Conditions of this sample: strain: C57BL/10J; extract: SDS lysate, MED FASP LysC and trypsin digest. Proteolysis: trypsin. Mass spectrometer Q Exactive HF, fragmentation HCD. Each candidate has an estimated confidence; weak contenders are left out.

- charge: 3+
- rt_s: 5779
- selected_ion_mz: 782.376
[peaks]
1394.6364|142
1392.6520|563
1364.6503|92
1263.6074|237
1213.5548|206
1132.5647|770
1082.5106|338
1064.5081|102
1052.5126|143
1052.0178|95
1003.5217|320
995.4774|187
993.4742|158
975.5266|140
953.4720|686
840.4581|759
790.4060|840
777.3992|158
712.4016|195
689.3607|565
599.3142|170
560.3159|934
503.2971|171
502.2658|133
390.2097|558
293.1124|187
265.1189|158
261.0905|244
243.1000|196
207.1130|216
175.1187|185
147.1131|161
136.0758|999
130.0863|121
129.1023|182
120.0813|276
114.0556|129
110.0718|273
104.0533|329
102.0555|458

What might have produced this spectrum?
(ac)-AEISRIQYEMEYTEGISQR
ID confidence: 0.99

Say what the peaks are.
136.0758 is imm(Y), 560.3159 is y5, 790.4060 is y7, 1132.5647 is b9, 840.4581 is b7, 953.4720 is y8, 689.3607 is y6, 1392.6520 is b11, 390.2097 is y3, 102.0555 is imm(E), 1082.5106 is y9, 104.0533 is imm(M), 1003.5217 is b8, 261.0905 is int EM, 1263.6074 is b10, 1213.5548 is y10, 243.1000 is b2, 712.4016 is b6, 293.1124 is int YE, 995.4774 is y16++, 175.1187 is y1, 503.2971 is y4, 599.3142 is b5, 265.1189 is int YT, 1052.5126 is y17++ M+1, 975.5266 is a8, 502.2658 is b8++, 114.0556 is b1, 1064.5081 is y9-H2O, 1052.0178 is y17++, 1364.6503 is a11

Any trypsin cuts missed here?
Count: 1. Location: after R5.

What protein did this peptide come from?
Mitochondrial fission factor (Mff, Q6PCP5), residues 2 to 20.

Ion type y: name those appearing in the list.
y1, y3, y4, y5, y6, y7, y8, y9, y10, y16 and y17.

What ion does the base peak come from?
m/z: 136.0758 | Ion: imm(Y) | Description: the immonium ion of tyrosine